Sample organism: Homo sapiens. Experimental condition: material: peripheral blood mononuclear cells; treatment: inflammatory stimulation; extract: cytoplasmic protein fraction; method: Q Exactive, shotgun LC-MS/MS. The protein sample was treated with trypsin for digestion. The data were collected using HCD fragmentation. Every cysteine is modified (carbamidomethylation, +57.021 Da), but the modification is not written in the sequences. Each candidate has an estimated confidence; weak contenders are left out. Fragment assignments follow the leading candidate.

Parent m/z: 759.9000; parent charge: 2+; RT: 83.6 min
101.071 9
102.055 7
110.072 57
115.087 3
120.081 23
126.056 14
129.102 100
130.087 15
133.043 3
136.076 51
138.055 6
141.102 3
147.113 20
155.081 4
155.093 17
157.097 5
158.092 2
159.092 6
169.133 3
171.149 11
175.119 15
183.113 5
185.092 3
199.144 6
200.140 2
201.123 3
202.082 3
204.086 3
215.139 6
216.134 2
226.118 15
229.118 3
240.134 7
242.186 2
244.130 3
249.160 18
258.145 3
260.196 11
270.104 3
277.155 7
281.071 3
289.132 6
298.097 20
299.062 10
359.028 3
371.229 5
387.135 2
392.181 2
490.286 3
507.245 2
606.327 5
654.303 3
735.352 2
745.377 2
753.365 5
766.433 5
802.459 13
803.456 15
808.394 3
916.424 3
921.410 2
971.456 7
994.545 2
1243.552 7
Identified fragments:
  129.102 y1-H2O
  110.072 imm. H
  136.076 imm. Y
  147.113 y1
  298.097 b2
  130.087 y1-NH3
  260.196 y2
  102.055 imm. E
  371.229 y3-H2O
  766.433 y6
  753.365 b6
  133.043 imm. C(cam)
  490.286 y4
  916.424 b7
  270.104 a2
  654.303 b5
  994.545 y8
  242.186 y2-H2O
  735.352 b6-H2O
  507.245 b4-H2O
  392.181 int EVY
ID: HCKVEVYLTELK
Estimated probability: 99%
Molecular formula: C68H111N17O20S | Error: -3.8 ppm | Matched intensity: 53% | Bonds covered: 8 of 11